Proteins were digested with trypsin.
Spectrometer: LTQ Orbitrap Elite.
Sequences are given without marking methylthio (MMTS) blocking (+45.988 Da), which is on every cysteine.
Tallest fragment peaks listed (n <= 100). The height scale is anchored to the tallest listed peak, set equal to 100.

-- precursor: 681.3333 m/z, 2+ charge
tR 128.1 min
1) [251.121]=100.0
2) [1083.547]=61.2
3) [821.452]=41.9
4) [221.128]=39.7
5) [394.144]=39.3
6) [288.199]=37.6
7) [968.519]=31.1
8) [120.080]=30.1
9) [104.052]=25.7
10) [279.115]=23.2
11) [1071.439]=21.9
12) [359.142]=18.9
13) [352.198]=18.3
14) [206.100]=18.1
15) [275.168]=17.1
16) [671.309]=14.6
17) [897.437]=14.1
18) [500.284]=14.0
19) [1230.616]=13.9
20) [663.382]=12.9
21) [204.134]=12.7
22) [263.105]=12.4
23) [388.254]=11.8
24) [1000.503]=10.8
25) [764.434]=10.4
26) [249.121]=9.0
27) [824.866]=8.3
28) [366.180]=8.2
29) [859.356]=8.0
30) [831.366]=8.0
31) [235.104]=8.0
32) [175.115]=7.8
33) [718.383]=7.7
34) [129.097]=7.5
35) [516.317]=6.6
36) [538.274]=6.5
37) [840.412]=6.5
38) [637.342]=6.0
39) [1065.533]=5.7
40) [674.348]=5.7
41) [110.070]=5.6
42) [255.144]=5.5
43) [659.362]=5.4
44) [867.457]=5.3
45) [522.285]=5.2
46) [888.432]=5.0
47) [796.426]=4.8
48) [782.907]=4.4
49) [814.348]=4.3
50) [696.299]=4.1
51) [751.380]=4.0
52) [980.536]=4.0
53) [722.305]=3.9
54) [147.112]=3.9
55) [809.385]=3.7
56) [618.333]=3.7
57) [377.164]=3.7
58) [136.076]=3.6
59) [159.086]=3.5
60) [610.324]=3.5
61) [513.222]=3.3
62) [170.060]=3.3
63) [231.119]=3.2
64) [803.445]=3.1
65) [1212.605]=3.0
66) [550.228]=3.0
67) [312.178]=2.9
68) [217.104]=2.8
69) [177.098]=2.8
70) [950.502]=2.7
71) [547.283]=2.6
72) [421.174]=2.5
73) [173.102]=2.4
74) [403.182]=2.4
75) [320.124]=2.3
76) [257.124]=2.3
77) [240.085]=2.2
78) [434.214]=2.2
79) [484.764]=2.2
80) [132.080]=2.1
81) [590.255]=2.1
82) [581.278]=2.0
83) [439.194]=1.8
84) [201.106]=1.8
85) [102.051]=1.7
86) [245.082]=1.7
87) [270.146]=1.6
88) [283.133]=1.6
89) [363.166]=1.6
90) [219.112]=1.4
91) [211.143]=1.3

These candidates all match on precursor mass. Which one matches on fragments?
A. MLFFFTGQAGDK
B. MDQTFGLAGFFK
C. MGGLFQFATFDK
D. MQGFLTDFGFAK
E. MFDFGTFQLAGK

Answer: E
Matches (b and y ions) = 2 for A, 2 for B, 2 for C, 2 for D and 14 for E.

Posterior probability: 0.99
Assignments: 147.112 y1, 204.134 y2, 275.168 y3, 388.254 y4, 516.317 y5, 663.382 y6, 764.434 y7, 821.452 y8, 968.519 y9, 484.764 y9++, 1083.547 y10, 1230.616 y11, 279.115 b2, 394.144 b3, 803.445 y8-H2O, 950.502 y9-H2O, 1065.533 y10-H2O, 1212.605 y11-H2O, 251.121 a2, 221.128 int(TF-CO), 249.121 int(TF), 263.105 int(FD), 320.124 int(DFG), 421.174 int(DFGT), 104.052 Imm-M, 120.080 Imm-F